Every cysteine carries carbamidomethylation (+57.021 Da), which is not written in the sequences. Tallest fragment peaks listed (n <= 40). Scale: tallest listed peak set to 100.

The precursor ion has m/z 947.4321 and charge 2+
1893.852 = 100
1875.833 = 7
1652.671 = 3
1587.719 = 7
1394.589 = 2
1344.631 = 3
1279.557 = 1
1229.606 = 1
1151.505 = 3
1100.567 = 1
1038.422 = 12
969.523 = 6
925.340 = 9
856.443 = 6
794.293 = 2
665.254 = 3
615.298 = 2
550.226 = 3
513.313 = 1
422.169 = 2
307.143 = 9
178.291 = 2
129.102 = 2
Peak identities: y2+ = 307.143 | y3+ = 422.169 | y4+ = 550.226 | y5+ = 665.254 | y6+ = 794.293 | y7+ = 925.340 | y8+ = 1038.422 | y9+ = 1151.505 | y10+ = 1279.557 | y11+ = 1394.589 | y13+ = 1652.671 | b5+ = 615.298 | b7+ = 856.443 | b8+ = 969.523 | b9+ = 1100.567 | b10+ = 1229.606 | b11+ = 1344.631 | b13+ = 1587.719 | y1-H2O+ = 129.102 | parent+ = 1893.852
First choice: KLEEDQIIMEDQN(+0.98)CK
Confidence in the match: 0.99
Calculated monoisotopic mass: 1892.8496 Da; Share of listed intensity explained: 94%; Bond coverage: 11 of 14; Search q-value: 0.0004; Source protein: Myosin-9 (Myh9, Q8VDD5); Location: 975-989; Species: Mus musculus; Observed mass: 1892.850 Da; Order not fixed by the main ion series: K1-L2, C14-K15

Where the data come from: The sample comes from Mus musculus. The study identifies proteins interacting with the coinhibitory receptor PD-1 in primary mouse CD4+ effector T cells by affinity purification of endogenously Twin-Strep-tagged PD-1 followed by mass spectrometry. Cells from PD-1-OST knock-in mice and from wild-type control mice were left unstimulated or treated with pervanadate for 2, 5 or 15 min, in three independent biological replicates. Experimental condition: material: CD4+ effector T cells; extract: Strep-Tactin affinity purification of PD-1 complexes. The protease here was trypsin. The peptides were measured on Orbitrap Fusion Lumos. Fragment m/z values are singly charged equivalents where a charge could be assigned, and as recorded otherwise.